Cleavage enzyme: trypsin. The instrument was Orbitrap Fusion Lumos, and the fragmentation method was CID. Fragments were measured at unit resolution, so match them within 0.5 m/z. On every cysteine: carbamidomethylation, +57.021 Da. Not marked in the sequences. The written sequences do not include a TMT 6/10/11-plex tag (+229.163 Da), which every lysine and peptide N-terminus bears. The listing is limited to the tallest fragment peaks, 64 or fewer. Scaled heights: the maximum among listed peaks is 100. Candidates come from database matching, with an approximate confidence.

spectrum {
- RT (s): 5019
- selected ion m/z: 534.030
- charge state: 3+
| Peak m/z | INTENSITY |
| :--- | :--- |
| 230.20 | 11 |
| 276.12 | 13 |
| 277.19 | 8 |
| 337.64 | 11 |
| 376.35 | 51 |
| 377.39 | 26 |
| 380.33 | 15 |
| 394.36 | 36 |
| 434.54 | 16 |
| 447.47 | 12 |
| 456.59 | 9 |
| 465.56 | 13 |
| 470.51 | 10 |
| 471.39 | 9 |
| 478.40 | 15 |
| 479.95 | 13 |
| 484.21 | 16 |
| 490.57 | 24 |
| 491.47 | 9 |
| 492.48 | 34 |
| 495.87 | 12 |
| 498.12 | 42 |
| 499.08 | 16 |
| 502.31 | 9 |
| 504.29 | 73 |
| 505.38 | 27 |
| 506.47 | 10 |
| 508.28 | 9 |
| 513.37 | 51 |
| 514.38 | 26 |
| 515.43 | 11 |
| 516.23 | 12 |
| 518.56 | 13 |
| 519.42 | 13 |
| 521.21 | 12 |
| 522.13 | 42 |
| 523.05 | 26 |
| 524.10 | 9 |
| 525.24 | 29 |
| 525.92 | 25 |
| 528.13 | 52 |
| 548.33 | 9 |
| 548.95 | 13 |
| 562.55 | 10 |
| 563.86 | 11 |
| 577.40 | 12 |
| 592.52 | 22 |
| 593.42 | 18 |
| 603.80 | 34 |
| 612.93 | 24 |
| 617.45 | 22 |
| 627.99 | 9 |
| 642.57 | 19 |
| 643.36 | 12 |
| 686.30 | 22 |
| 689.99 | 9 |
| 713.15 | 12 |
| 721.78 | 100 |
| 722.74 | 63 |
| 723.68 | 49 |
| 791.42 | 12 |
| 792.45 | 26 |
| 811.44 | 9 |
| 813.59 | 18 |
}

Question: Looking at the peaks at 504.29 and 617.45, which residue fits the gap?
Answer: gap=113.16; residue=leucine or isoleucine (L/I); residue mass=113.08

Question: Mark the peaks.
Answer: y1 376.35, b3^2+ 394.36, b5^2+ 492.48, y2 504.29, y2 M+1 505.38, prec-18^3+ 528.13, b6^2+ 548.95, b7^2+ 612.93, y3 617.45, y7^2+ 642.57, y5 813.59

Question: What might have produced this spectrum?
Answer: SKLPVLQK
Posterior probability: 98%

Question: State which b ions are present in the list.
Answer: b3, b5, b6 and b7.

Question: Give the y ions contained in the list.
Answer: y1, y2, y3, y5 and y7.

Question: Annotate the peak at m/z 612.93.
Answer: At m/z 612.93 the ion is b7^2+, which denotes the first 7 residues (SKLPVLQ), charge 2+.